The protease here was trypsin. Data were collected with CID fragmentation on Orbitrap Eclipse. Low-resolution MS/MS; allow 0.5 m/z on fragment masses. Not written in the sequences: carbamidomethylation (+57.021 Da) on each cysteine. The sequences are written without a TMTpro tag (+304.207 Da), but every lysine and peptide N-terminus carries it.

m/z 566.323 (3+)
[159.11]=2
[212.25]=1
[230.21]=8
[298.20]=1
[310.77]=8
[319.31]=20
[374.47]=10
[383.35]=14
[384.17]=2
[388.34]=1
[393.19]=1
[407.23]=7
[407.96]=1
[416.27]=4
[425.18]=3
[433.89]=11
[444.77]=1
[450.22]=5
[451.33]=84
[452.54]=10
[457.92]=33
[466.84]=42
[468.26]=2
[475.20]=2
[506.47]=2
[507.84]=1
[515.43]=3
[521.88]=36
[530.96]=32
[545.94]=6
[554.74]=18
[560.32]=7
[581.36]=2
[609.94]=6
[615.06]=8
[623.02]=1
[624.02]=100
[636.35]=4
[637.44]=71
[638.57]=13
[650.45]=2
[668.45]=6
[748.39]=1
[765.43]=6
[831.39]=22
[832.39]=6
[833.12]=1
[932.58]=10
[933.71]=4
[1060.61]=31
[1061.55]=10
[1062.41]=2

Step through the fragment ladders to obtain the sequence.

Charge 3+ and m/z 566.323 put the neutral mass of the precursor at 1695.947 Da.

The y ladder begins at 19.018 (water plus a proton) and is read from the C-terminus:
y1 451.33: +432.31 = K(+304.21)
y2 637.44: +186.11 = W
y3 765.43: +127.99 = Q
Gap between the last y ion and the whole peptide (MH+): 931.52 = a stretch of undetermined residues

For the b series, read from the N-terminus and start from a proton (1.007):
b2 581.36: +580.35 = a gap that fits E + F, or E + M(+15.99), or L/I + Y, after taking off the terminal +304.21 (order open)
b3 668.45: +87.09 = S
b4 831.39: +162.94 = Y
b5 932.58: +101.19 = T
b6 1060.61: +128.03 = Q
Gap from the last b ion to MH+ - H2O: 618.33 = a gap that fits K(+304.21) + W (order open)

Putting the steps together: [580.35]SYTQWK. This is not a full sequence.

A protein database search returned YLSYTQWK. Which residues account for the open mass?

580.35: (tmtpro)-YL, 580.355 by calculation
Total: 1695.948 Da calculated, 1695.947 Da from the precursor.

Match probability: 0.99
What each peak is: 624.02 [b7^2+] | 451.33 [y1] | 637.44 [y2] | 466.84 [b5^2+] | 521.88 [b6-H2O^2+] | 457.92 [b5-H2O^2+] | 530.96 [b6^2+] | 1060.61 [b6] | 831.39 [b4] | 319.31 [y2^2+] | 383.35 [y3^2+] | 638.57 [y2 13C] | 433.89 [y4^2+] | 1061.55 [b6 13C] | 932.58 [b5] | 615.06 [b7-H2O^2+] | 407.23 [b4-H2O^2+] | 560.32 [p-H2O^3+] | 668.45 [b3] | 765.43 [y3] | 832.39 [b4 13C] | 933.71 [b5 13C] | 416.27 [b4^2+] | 515.43 [y5^2+] | 581.36 [b2] | 159.11 [imm. W] | 650.45 [b3-H2O]